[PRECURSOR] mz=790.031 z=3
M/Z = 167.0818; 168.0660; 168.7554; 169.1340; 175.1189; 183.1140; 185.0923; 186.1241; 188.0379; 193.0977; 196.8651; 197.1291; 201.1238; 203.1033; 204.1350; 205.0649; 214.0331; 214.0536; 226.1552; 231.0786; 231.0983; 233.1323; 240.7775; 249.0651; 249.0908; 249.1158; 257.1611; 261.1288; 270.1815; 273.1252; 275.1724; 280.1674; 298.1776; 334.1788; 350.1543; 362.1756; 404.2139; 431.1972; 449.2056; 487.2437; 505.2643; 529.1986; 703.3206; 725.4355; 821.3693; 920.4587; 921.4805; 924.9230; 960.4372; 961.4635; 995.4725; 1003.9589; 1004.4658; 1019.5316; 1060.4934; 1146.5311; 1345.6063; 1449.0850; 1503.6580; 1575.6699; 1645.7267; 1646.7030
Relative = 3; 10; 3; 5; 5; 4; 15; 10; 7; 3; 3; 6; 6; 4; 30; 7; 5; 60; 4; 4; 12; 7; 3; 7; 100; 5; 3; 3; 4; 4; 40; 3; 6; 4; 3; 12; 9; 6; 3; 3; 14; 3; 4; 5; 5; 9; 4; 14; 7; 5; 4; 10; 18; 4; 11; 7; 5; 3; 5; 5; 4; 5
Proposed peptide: TM[+15.9949]ISAGGYAD[-18.0106]TRPVESNDTEAGK
Certainty: 25%
Runners-up: TM[+15.9949]ISAGGYADT[-18.0106]RPVESNDTEAGK, probability 10%
Peak labels, taking the likeliest candidate: b2+ (249.0908); y3+ (275.1724); y2+ (204.1350); y20++ isotope (1004.4658); b2-CH4SO+ (185.0923); y5+ (505.2643); y18++ (924.9230); b3+ (362.1756); int. TE (231.0983); y21++ (1060.4934); y20++ (1003.9589); y2-H2O+ (186.1241); y4+ (404.2139); int. M[+15.9949]I-CO (233.1323); y19++ (960.4372); y11+ (1146.5311); int. IS (201.1238); int. PV (197.1291); b3-CH4SO+ (298.1776); b4-H2O+ (431.1972); y8+ (821.3693); int. PV-CO (169.1340); b2-H2O+ (231.0786); int. TE-CO (203.1033); a3+ (334.1788); int. IS-H2O (183.1140); b4+ (449.2056); int. M[+15.9949]I (261.1288); y3-H2O+ (257.1611)

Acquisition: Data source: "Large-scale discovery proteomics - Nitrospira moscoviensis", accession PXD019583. The biological material was derived from Nitrospira moscoviensis. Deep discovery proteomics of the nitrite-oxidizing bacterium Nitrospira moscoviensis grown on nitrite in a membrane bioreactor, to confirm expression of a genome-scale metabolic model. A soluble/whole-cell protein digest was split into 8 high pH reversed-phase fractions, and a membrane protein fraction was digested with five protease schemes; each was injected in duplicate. Recorded for this sample: strain: M-1; genome: NZ_CP011801.1; material: cells; medium: NOB mineral salts medium with nitrite; setting: membrane bioreactor, steady state; extract: membrane protein fraction (DDM solubilised). Digest: trypsin. MS instrument: Q Exactive.